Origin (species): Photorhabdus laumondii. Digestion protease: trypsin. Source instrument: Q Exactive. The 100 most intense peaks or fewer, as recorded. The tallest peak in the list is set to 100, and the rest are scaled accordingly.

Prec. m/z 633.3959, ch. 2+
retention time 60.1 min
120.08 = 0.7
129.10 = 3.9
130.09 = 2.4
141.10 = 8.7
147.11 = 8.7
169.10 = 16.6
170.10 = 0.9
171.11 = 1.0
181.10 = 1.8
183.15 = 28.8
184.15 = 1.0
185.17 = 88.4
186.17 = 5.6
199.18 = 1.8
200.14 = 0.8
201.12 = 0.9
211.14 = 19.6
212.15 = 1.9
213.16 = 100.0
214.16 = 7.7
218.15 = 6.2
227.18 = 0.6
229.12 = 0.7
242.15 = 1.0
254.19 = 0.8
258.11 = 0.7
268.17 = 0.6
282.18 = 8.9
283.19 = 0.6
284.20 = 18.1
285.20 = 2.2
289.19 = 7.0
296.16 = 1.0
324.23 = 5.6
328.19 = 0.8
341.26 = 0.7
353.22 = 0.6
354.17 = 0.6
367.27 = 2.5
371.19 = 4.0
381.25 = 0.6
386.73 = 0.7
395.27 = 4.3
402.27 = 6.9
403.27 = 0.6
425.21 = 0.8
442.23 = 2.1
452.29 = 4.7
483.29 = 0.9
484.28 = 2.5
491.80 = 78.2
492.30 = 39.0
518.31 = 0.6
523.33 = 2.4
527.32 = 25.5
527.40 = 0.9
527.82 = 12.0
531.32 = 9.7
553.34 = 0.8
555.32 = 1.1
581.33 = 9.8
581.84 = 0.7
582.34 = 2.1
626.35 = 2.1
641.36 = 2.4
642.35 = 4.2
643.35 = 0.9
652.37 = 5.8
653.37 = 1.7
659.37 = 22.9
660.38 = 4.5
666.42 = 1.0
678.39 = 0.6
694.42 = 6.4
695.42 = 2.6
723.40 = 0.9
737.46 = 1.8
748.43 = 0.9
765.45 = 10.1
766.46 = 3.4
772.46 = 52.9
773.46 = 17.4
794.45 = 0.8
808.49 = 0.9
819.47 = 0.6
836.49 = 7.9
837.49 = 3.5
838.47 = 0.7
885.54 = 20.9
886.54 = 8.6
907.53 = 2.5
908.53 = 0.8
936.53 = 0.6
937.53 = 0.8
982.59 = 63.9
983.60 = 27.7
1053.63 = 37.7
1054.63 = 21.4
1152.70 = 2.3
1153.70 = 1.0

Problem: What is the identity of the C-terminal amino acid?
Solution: K, that is, lysine.

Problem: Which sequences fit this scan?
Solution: LVAPILQEIAAK
Estimated probability: 99%

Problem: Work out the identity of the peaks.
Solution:
b2: 213.16
a2: 185.17
y9 2+: 491.80
y9: 982.59
y7: 772.46
y9 2+ isotope: 492.30
y10: 1053.63
internal PI-CO: 183.15
y9 isotope: 983.60
y10 2+: 527.32
y6: 659.37
y10 isotope: 1054.63
y8: 885.54
internal PI: 211.14
b3: 284.20
y7 isotope: 773.46
internal AP: 169.10
y10 2+ isotope: 527.82
internal PILQE: 581.33
y5: 531.32
internal API: 282.18
y1: 147.11
internal AP-CO: 141.10
y8 isotope: 886.54
b2 isotope: 214.16
y3: 289.19
y4: 402.27
internal PILQEI: 694.42
y2: 218.15
internal PIL: 324.23
a2 isotope: 186.17
internal PILQ: 452.29
y6 isotope: 660.38
internal APIL: 395.27
y6-NH3: 642.35
internal LQE: 371.19
y1-H2O: 129.10
internal PILQEI isotope: 695.42
internal ILQE: 484.28
y1-NH3: 130.09
y6-H2O: 641.36
y11: 1152.70
b3 isotope: 285.20
internal QEIA: 442.23
internal PILQE isotope: 582.34
internal PI isotope: 212.15
internal IL-CO: 199.18
internal LQ: 242.15
internal VA: 171.11
internal PI-CO isotope: 184.15
y11 isotope: 1153.70
y9-NH3 2+: 483.29
internal AP isotope: 170.10
y2-NH3: 201.12
y6-NH3 isotope: 643.35
y2-H2O: 200.14
internal QE: 258.11
internal IL: 227.18
internal VAP: 268.17
b4: 381.25
y10-H2O 2+: 518.31
internal API isotope: 283.19
y4 isotope: 403.27